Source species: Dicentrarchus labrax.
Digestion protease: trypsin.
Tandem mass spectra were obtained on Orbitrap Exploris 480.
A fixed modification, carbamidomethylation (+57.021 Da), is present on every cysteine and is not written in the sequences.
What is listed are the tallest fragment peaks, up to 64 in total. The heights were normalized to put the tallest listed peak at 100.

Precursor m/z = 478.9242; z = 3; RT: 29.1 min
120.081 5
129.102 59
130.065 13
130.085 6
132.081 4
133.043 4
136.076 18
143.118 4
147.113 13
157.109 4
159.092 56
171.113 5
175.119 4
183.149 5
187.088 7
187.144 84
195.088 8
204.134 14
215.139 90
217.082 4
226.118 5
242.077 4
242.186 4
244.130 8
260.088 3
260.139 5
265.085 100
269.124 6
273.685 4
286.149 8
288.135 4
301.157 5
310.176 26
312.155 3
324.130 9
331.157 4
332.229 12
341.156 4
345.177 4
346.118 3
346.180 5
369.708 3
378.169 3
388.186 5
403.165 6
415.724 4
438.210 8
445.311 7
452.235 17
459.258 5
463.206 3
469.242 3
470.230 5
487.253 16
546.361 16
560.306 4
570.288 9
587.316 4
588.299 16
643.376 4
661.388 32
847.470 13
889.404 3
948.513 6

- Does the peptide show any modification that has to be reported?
  Yes. Modification list: deamidation on N2.

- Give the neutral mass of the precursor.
  Neutral mass: 1433.751 Da; formula: (m/z − 1.00728) × 3.

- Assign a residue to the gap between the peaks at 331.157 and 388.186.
  Observed 57.029, residue mass 57.021, matched to glycine (G).

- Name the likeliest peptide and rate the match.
  KN[+0.9840]SGVTWDTLKGK [very high, 98%]

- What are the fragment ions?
  129.102,y1-H2O
130.085,y1-NH3
147.113,y1
159.092,imm W
204.134,y2
226.118,b2-H2O
242.077,N[+0.9840]SG-H2O internal
244.130,b2
260.088,N[+0.9840]SG internal
273.685,y5^2
331.157,b3
332.229,y3
345.177,SGVT internal
388.186,b4
415.724,y7-NH3^2
445.311,y4
459.258,a5
469.242,b5-H2O
470.230,b5-NH3
487.253,b5
546.361,y5
560.306,a6
570.288,b6-H2O
587.316,y11-H2O^2
588.299,b6
643.376,y6-H2O
661.388,y6
847.470,y7
889.404,b8
948.513,y8